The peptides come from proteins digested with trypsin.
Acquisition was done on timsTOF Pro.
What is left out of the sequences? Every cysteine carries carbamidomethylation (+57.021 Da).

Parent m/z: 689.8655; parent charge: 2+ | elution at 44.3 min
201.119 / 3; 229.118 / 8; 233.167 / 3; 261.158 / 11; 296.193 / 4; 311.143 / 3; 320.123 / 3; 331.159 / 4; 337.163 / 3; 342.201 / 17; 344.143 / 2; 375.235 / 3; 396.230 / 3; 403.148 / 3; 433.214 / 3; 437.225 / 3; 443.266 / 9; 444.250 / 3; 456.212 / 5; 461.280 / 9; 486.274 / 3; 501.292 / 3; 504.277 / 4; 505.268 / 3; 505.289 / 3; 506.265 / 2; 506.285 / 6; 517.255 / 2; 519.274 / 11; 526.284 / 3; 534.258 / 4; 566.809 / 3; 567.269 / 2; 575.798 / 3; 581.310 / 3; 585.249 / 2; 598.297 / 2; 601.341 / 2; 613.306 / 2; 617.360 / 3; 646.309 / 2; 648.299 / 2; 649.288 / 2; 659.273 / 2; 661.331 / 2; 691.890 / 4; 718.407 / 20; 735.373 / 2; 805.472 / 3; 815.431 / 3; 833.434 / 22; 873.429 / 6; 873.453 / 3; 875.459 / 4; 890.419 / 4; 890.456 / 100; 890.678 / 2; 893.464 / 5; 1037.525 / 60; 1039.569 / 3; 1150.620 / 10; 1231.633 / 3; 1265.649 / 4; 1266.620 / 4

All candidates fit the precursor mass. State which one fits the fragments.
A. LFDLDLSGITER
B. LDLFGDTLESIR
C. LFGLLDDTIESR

Answer: B
Matched b and y ions stand at 3 for A, 12 for B and 4 for C.

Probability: 0.99
Labelled peaks: {"y(8)+": 890.456, "y(9)+": 1037.525, "y(7)+": 833.434, "y(6)+": 718.407, "b(3)+": 342.201, "internal LF": 261.158, "y(10)+": 1150.620, "b(2)+": 229.118, "y(8)-NH3+": 873.429, "y(4)+": 504.277, "y(11)+": 1265.649, "b(8)+": 875.459, "y(10)-H2O++": 566.809, "y(3)+": 375.235, "internal FGD": 320.123, "y(8)-NH3++": 437.225, "internal LF-CO": 233.167, "y(5)+": 617.360, "y(4)-H2O+": 486.274, "y(7)-H2O+": 815.431}